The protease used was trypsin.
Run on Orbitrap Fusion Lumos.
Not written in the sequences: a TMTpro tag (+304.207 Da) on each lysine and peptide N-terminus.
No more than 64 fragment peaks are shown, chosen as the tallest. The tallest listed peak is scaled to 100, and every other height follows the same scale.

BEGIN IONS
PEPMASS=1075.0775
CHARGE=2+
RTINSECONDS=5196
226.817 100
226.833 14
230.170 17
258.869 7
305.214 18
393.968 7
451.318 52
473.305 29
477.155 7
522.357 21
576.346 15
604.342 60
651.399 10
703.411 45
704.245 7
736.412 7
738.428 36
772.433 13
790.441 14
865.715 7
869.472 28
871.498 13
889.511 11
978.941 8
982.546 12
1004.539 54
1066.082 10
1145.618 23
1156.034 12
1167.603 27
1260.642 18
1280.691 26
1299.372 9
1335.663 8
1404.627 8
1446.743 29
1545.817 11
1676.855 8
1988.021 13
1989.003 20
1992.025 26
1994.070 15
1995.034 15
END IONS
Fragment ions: 305.214 (intact tag) | 451.318 (y1+) | 473.305 (b2+) | 522.357 (y2+) | 576.346 (a3+) | 604.342 (b3+) | 651.399 (y3+) | 703.411 (b4+) | 738.428 (y4+) | 772.433 (b5-H2O+) | 790.441 (b5+) | 869.472 (y5+) | 871.498 (b6-H2O+) | 889.511 (b6+) | 982.546 (y6+) | 1004.539 (b7+) | 1066.082 (p-H2O++) | 1145.618 (y7+) | 1167.603 (b8+) | 1260.642 (y8+) | 1280.691 (b9+) | 1446.743 (y10+) | 1545.817 (y11+) | 1676.855 (y12+)
Hits:
- PAMVSVDYLMSEAK, probability 99%
Theoretical neutral mass: 2148.1456 Da | Mass error: -2.4 ppm | Share of listed intensity explained: 65% | Bond coverage: 12 of 13 | Protein: Porin (Bd0459, Q6MQK7) | Protein's organism: Bdellovibrio bacteriovorus | Neutral mass: 2148.140 Da | Residues whose order the peaks leave open: P1-A2